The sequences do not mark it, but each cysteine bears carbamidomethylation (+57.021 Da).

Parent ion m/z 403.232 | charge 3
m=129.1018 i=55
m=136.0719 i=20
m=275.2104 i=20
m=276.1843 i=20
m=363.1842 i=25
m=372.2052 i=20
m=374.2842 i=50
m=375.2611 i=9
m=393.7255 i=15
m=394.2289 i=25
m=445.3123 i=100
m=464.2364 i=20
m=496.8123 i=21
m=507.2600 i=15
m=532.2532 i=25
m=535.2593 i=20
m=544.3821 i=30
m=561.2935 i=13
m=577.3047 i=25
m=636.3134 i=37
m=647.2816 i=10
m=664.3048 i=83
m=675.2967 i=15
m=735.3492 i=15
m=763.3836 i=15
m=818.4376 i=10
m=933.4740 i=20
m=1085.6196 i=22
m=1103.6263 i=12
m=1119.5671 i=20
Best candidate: SQRYEVAVKK (high)
Modified residues: none
Backbone bonds with an ion: 5 of 9
Measured neutral mass: 1206.674 Da
Order taken from the database: S1-R3, A7-V8
Ion assignments: 129.1018: y1-H2O, 275.2104: y2, 372.2052: b3, 445.3123: y4, 535.2593: b4, 544.3821: y5, 636.3134: a5, 647.2816: b5-NH3, 664.3048: b5, 763.3836: b6, 933.4740: b8, 1103.6263: y9-NH3

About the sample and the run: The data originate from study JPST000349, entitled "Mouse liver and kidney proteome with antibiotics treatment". Species: Mus musculus. Sample details: material: liver. Enzyme: trypsin. Analysis was carried out on TripleTOF 5600.